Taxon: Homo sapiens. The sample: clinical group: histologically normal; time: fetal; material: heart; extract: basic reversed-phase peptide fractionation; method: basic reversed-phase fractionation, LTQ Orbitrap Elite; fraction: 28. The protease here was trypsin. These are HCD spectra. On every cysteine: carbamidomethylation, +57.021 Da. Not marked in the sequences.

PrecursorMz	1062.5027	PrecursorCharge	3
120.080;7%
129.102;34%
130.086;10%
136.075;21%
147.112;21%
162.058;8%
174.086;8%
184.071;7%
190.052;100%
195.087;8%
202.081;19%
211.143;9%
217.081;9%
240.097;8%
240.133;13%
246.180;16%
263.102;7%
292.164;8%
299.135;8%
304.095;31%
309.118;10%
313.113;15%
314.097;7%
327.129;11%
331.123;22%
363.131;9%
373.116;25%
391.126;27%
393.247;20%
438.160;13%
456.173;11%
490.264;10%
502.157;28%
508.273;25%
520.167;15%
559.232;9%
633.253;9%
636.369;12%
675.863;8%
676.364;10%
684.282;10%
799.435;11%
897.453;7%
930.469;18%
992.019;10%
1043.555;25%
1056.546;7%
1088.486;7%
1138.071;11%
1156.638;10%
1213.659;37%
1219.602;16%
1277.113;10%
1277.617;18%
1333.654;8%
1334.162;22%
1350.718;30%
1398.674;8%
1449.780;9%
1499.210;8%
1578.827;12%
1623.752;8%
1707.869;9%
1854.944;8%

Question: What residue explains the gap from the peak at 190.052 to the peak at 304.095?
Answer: A difference of 114.043 is observed; it matches asparagine (N), residue mass 114.043.

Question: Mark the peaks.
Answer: 190.052 b1, 1213.659 y10, 129.102 y1-H2O, 304.095 b2, 1350.718 y11, 502.157 b4-H2O, 391.126 b3, 373.116 b3-H2O, 1043.555 y8, 508.273 y4, 1334.162 y21++ 13C, 331.123 internal NSE, 147.112 y1, 136.075 immonium Y, 393.247 y3, 202.081 internal NS, 930.469 y7, 1277.617 y20++ 13C, 246.180 y2, 1219.602 y19++, 520.167 b4, 313.113 internal NSE-H2O, 636.369 y5, 1578.827 y13, 799.435 y6, 327.129 b3-CH4SO, 1138.071 y18++, 456.173 b4-CH4SO, 676.364 y11++ 13C, 130.086 y1-NH3, 1277.113 y20++, 1156.638 y9, 684.282 b6-CH4SO, 992.019 y16++, 490.264 y4-H2O, 1707.869 y14, 363.131 a3, 1449.780 y12, 633.253 b5, 217.081 internal SE, 675.863 y11++, 240.097 b2-CH4SO, 174.086 internal NS-CO, 162.058 a1, 195.087 internal HG, 1854.944 y15, 292.164 internal YK, 1333.654 y21++, 184.071 internal NS-H2O, 1056.546 y17++, 120.080 immonium F, 263.102 internal DF

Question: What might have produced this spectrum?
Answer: {"(ac)-M(ox)NSELDYYEKFEEVHGILMYKDFVK": "99%"}

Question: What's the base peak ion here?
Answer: At m/z 190.052: b1, corresponding to the first residue (M), charge 1+.